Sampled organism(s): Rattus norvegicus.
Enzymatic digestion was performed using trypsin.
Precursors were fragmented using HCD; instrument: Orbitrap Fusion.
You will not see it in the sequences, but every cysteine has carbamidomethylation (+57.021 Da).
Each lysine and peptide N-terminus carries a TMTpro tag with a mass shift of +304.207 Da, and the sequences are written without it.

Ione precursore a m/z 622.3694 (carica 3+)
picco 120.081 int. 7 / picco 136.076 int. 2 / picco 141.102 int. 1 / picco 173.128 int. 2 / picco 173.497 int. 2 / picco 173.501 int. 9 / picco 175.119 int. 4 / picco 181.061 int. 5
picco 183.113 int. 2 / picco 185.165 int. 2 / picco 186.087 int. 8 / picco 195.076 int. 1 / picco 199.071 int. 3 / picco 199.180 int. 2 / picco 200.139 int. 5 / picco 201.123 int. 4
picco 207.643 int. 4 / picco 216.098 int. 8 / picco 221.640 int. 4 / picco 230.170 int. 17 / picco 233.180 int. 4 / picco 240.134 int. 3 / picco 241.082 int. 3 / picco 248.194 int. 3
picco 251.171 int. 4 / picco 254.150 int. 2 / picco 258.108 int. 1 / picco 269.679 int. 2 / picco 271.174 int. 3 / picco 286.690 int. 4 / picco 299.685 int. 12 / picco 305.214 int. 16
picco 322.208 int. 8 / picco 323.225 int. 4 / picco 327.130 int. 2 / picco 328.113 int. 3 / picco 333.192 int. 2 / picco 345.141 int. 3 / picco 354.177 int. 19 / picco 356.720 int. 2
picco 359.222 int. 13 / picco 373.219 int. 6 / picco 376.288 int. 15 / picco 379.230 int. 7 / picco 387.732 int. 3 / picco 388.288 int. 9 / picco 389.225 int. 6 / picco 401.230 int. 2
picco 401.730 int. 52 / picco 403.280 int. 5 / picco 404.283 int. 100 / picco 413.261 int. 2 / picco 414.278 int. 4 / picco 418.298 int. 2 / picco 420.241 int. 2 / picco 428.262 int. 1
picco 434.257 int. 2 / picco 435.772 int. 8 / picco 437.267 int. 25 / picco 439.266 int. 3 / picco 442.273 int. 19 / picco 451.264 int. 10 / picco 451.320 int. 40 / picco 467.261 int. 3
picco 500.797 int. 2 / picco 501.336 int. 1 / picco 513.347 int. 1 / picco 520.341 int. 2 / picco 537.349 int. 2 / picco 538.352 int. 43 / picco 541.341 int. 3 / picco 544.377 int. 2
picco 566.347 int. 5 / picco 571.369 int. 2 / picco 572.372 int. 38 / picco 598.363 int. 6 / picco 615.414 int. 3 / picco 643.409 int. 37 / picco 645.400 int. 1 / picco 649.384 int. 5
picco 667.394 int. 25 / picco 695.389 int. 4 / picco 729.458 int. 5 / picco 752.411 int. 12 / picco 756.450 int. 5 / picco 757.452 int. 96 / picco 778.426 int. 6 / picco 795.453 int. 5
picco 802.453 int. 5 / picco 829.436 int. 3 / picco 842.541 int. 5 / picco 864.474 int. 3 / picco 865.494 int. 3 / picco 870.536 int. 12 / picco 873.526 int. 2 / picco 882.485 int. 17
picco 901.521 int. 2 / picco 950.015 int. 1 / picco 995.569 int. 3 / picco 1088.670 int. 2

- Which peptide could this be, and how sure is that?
  VPAANILSQESK
Confidence in the match: very strong
Could also be: none in contention

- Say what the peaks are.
  173.128 internal LS-CO
183.113 internal LS-H2O
186.087 internal AN
201.123 internal LS
216.098 internal SQ
240.134 internal PAA
258.108 internal QE
269.679 y2 2+
305.214 tag ion
327.130 internal SQE-H2O
345.141 internal SQE
354.177 internal PAAN
376.288 a1
389.225 y4-H2O 2+
404.283 b1
451.320 y1
467.261 internal PAANI
501.336 b2
520.341 y2-H2O
538.352 y2
544.377 a3
572.372 b3
615.414 a4
643.409 b4
649.384 y3-H2O
667.394 y3
729.458 a5
757.452 b5
778.426 y4-NH3
795.453 y4
842.541 a6
864.474 y5-H2O
870.536 b6
882.485 y5
995.569 y6